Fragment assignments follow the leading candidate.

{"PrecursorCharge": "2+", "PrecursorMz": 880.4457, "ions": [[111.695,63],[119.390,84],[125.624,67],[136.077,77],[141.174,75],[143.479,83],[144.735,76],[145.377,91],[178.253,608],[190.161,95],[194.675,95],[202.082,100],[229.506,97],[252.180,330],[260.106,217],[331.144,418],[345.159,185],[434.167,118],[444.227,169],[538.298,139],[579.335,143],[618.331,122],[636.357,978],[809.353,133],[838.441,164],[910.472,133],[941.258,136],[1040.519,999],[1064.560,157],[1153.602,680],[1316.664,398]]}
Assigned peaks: 252.180 y2 | 838.441 y8 | 1040.519 y10 | 1153.602 y11 | 1316.664 y12 | 260.106 b2 | 331.144 b3 | 444.227 b4 | 345.159 int C(cam)AL | 136.077 immonium Y
Peptide: VC(cam)ALYIMAGTVDDVPK(+8)
P(correct): 90%
Next best: nothing close
Formula: C71[13C]6H126N16[15N]2O24S2 | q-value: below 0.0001 | Organism: Homo sapiens

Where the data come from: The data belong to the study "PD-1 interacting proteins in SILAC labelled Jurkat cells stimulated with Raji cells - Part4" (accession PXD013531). Sample source (organism): Homo sapiens. Sample details: strain: Jurkat T cells with heavy-labelled Raji B cells; material: PD-1-OST affinity-purified complexes from cell lysate; extract: Strep-Tactin affinity purification. The peptides result from digestion with trypsin. The instrument used was Orbitrap Fusion Lumos. The peak lists were processed by MaxQuant, which moves fragments of known charge to their 1+ m/z.